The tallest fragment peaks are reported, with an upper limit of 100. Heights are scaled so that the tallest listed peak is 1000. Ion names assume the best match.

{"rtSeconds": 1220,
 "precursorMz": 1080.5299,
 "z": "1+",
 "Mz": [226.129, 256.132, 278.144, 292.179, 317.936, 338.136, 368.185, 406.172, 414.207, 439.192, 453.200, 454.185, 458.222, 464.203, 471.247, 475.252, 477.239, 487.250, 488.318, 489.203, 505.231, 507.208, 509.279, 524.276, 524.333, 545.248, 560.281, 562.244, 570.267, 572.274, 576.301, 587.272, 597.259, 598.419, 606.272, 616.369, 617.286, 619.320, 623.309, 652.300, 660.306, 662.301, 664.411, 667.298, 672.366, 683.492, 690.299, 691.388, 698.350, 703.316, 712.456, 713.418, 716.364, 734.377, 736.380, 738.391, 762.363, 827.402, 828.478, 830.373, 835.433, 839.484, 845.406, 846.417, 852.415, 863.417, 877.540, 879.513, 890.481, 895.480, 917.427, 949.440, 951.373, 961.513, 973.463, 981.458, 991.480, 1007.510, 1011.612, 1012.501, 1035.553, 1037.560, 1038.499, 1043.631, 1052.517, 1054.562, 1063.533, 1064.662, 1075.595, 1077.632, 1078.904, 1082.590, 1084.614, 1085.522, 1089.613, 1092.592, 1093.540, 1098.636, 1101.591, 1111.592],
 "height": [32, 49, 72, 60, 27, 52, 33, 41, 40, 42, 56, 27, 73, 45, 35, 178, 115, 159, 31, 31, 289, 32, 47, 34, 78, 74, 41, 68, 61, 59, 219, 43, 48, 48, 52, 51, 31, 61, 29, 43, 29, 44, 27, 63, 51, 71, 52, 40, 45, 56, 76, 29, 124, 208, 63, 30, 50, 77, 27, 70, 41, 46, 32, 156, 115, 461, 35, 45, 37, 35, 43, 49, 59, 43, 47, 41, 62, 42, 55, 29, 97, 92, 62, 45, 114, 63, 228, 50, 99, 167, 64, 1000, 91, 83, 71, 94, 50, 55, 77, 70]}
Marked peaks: 458.22 y4-NH3 | 475.25 y4 | 477.24 a4 | 487.25 internal TKEQ | 505.23 b4 | 507.21 internal EFET | 576.30 y5 | 606.27 b5 | 716.36 b6-H2O | 734.38 b6 | 835.43 a7 | 845.41 b7-H2O | 852.42 y7 | 863.42 b7 | 973.46 b8-H2O | 981.46 y8 | 991.48 b8
Proposed sequence: VEFETKEQA (confidence 99%)
Mods: none
Monoisotopic mass: 1079.5135 Da
Precursor error: +8.4 ppm
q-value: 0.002
Observed mass: 1079.523 Da

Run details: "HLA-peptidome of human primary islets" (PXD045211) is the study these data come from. Sample from Homo sapiens. The sample: material: pancreatic islets; clinical group: non-diabetic donor; treatment: none (untreated); extract: HLA class I-bound peptides (W6/32 immunoprecipitation). No protease was added before measurement. MS used: timsTOF SCP.